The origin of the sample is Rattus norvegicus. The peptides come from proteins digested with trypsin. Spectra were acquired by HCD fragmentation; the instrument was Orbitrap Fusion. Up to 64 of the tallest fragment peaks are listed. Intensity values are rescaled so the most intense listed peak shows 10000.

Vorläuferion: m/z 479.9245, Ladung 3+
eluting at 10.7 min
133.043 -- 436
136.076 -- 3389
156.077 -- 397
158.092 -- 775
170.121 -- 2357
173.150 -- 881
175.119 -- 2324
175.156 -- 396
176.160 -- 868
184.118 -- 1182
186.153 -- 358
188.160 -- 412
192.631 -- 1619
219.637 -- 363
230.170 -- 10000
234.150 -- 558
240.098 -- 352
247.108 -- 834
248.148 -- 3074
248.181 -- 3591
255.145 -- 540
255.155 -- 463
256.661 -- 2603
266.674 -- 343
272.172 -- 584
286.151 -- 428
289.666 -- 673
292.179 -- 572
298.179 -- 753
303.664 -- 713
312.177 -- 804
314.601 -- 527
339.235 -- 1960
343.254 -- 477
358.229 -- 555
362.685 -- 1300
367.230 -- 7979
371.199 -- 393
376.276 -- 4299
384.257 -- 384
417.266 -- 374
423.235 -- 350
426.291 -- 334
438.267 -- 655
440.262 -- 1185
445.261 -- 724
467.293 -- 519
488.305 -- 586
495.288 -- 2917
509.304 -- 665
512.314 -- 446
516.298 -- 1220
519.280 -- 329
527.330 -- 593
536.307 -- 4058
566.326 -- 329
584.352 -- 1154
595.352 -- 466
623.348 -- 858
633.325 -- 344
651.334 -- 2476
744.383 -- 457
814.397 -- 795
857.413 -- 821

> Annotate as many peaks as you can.
tag ion = 230.170 | b1 = 367.230 | y1 = 175.119 | a1 = 339.235 | b1²⁺ = 184.118 | y6 = 584.352 | y1-NH3 = 158.092 | b3 = 509.304 | b2 = 438.267 | y5 = 527.330 | b3²⁺ = 255.155 | y7 = 744.383 | immonium C(cam) = 133.043 | b2²⁺ = 219.637 | b4 = 566.326

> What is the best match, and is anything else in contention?
1. [TMT6plex]-HAAGQC[Carbamidomethyl]GPVGVR	confident

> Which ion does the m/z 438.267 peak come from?
The m/z 438.267 peak is b2, meaning the first 2 residues (HA), charge 1+.

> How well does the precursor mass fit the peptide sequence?
Against the calculated m/z of 479.9243, the error is +0.5 ppm.

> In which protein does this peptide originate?
Retinoid X receptor beta (Rxrb, A0ABK0LTG5), residues 181 to 192.

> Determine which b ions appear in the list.
b1, b2, b3 and b4.